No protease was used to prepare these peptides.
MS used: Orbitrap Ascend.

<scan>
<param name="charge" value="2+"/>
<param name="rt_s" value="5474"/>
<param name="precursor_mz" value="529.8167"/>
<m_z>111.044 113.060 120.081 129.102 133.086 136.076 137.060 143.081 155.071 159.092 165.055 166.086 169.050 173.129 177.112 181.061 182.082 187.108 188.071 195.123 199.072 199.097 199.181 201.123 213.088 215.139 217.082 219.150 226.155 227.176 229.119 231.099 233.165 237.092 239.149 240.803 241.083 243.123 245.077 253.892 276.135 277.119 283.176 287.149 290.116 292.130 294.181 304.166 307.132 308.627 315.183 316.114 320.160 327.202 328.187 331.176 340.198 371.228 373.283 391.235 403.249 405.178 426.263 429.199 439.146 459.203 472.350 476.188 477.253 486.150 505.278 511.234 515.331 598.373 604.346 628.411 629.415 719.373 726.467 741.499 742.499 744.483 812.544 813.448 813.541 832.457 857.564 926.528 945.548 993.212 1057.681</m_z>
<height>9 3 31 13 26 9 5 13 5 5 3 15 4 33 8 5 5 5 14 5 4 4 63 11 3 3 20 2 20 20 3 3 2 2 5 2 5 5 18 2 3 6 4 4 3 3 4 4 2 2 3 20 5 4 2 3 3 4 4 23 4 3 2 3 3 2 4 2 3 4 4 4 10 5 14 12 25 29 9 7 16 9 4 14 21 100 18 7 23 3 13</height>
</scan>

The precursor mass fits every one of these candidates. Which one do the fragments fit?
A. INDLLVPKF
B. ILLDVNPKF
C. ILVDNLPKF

(B)
b and y ion matches: 4 for A, 9 for B and 6 for C.

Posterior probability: 99%
Fragment annotation:
  166.086 y1
  294.181 y2
  391.235 y3
  505.278 y4
  604.346 y5
  719.373 y6
  832.457 y7
  945.548 y8
  227.176 b2
  199.181 a2
  328.187 internal LDV
  340.198 internal NPK
  120.081 imm(F)
Further peaks fit a co-eluting peptide: DEALLIRNL/2 at m/z 528.81, with b2 245.077, b3 316.114, b4 429.199, y4 515.331, y5 628.411, y6 741.499